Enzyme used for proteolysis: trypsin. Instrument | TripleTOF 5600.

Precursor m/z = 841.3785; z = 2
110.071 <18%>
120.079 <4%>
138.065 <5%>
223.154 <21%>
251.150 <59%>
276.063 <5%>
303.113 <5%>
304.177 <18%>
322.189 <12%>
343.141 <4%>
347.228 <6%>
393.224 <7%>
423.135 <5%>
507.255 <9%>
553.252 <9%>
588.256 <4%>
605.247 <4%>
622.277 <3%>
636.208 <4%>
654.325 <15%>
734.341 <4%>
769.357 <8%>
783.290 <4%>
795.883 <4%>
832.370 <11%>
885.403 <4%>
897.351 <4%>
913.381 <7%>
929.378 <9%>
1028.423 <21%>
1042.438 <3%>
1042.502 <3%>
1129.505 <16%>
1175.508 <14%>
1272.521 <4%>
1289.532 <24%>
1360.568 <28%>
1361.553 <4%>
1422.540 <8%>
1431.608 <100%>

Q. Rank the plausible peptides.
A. HLAAC(cam)SLC(cam)DFC(cam)SLK [confident, 99%]

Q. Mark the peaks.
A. 347.228 = y3, 507.255 = y4, 654.325 = y5, 769.357 = y6, 929.378 = y7, 1129.505 = y9, 1289.532 = y10, 1360.568 = y11, 1431.608 = y12, 251.150 = b2, 322.189 = b3, 393.224 = b4, 553.252 = b5, 1028.423 = b9, 1175.508 = b10, 588.256 = b10++, 1422.540 = b12, 1272.521 = y10-NH3, 304.177 = b3-H2O, 622.277 = b6-H2O, 223.154 = a2, 832.370 = precursor-H2O++, 276.063 = internal C(cam)D, 303.113 = internal AAC(cam), 423.135 = internal C(cam)DF, 110.071 = imm. H, 120.079 = imm. F

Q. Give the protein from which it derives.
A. Acrosin-binding protein (ACRBP, Q29016), residues 364 to 377; number of other genes with the same peptide: 1.

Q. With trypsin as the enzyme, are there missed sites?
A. No missed cleavages.

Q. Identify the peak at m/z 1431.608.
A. The signal at m/z 1431.608 corresponds to y12, namely the last 12 residues (AACSLCDFCSLK), charge 1+.

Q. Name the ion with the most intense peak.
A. Ion y12 is the peak at m/z 1431.608: the last 12 residues (AACSLCDFCSLK), charge 1+.